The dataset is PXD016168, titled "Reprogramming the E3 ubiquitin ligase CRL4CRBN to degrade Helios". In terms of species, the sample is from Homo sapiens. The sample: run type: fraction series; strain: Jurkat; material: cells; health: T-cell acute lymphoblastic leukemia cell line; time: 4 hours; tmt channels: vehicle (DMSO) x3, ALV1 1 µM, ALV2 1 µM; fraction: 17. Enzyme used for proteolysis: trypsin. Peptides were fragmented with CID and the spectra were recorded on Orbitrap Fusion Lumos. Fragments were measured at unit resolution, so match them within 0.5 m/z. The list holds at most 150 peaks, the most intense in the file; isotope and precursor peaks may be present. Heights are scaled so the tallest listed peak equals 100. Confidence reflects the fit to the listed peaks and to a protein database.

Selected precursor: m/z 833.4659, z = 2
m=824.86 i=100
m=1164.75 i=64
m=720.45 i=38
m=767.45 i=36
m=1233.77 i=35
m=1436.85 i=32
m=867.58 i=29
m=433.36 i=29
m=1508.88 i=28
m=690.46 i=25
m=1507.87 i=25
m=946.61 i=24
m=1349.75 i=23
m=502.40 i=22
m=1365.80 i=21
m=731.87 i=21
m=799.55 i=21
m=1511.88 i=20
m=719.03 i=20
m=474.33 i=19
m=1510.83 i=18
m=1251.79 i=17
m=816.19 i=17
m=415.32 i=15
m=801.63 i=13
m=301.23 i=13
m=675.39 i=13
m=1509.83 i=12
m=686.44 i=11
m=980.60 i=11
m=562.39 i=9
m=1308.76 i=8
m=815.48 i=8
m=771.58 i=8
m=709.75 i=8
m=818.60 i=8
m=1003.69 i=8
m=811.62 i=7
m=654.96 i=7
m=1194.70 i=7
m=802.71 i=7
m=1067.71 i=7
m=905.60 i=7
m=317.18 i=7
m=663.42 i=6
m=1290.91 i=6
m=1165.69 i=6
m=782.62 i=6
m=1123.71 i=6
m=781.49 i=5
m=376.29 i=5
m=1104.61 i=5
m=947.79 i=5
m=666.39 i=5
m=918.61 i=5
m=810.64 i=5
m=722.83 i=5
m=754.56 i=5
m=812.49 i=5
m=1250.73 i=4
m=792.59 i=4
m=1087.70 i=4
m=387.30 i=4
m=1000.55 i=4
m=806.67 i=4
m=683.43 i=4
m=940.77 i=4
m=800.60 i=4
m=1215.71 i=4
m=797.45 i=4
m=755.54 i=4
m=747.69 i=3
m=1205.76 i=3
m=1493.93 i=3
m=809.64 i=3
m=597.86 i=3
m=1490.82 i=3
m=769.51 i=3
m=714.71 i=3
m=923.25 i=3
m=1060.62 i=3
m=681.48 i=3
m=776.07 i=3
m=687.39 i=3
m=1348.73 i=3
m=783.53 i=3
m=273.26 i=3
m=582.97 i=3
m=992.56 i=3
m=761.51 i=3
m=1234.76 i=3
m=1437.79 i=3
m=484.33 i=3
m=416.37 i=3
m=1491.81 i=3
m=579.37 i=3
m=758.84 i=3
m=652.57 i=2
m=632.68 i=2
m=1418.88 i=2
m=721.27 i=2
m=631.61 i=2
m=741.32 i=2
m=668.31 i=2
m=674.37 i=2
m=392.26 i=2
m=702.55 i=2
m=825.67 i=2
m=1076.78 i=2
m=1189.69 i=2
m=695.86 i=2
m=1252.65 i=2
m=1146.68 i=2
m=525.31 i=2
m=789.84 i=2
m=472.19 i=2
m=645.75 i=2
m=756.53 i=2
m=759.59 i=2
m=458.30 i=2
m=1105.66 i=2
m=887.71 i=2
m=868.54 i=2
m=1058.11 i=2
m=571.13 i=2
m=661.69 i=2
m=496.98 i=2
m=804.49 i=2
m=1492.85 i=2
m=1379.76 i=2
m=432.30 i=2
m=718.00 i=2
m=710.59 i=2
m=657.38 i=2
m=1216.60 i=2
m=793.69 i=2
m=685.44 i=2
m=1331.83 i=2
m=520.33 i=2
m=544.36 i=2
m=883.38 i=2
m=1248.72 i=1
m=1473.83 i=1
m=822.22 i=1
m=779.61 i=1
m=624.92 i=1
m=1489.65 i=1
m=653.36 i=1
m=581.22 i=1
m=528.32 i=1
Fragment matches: a1 = 273.26; b1 = 301.23; y1 = 376.29; a2 = 387.30; b2 = 415.32; y2 = 433.36; a3 = 474.33; b3-H2O = 484.33; b3 = 502.40; y3 = 562.39; y4 = 663.42; b5 = 686.44; b5 13C = 687.39; y5-H2O = 702.55; y5 = 720.45; y5 13C = 721.27; a6 = 771.58; b6-H2O = 781.49; b6 = 799.55; b6 13C = 800.60; precursor-H2O++ = 824.86; y6 = 867.58; y6 13C = 868.54; a7 = 918.61; b7 = 946.61; b7 13C = 947.79; y7 = 980.60; b8 = 1003.69; y8 = 1067.71; b9-NH3 = 1087.70; b9 = 1104.61; b9 13C = 1105.66; y9-H2O = 1146.68; y9 = 1164.75; y9 13C = 1165.69; a10 = 1205.76; b10-H2O = 1215.71; b10 = 1233.77; y10 = 1251.79; y10 13C = 1252.65; y11 = 1365.80
Proposed peptide: [TMT6plex]-ANSPSLFGTEGK[TMT6plex]
Certainty: confident
Molecular formula: C68[13C]8H122N16[15N]2O23 | Calculated monoisotopic mass: 1664.9139 Da | Explained intensity: 49% | Backbone bonds with an ion: 11 of 11 | Protein match: SH3 domain-containing kinase-binding protein 1 (SH3KBP1, Q96B97) | Location: 585-596 | Measured neutral mass: 1664.917 Da | Residues the ladder does not order: none